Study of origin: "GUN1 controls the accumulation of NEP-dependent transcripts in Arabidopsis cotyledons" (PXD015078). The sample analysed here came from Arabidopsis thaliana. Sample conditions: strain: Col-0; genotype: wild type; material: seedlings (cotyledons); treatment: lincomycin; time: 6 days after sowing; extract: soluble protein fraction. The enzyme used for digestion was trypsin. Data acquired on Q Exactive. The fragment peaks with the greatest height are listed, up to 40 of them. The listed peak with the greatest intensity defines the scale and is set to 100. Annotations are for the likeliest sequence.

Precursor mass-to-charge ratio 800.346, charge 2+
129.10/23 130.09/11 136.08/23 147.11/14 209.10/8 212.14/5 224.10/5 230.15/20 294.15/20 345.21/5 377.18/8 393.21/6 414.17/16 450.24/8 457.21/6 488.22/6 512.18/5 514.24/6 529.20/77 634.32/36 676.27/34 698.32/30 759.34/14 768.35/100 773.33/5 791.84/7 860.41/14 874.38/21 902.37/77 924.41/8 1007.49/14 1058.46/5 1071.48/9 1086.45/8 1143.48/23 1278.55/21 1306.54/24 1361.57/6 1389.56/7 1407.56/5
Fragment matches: y1 at 147.11; y2 at 294.15; y3 at 457.21; y4 at 514.24; y6 at 698.32; y8 at 924.41; y9 at 1071.48; b3 at 414.17; b4 at 529.20; b5 at 676.27; b6 at 773.33; b7 at 902.37; b9 at 1086.45; b10 at 1143.48; b11 at 1306.54; y1-H2O at 129.10; y1-NH3 at 130.09; y2-CH4SO at 230.15; y3-CH4SO at 393.21; y6-CH4SO at 634.32; y8-CH4SO at 860.41; y9-CH4SO at 1007.49; b4-NH3 at 512.18; a7 at 874.38; a9 at 1058.46; a11 at 1278.55; parent-CH4SO++ at 768.35; parent-NH3++ at 791.84; imm Y at 136.08
Putative peptide: [+27.9949]-RNDDFPEPSGYM[+15.9949]K 80%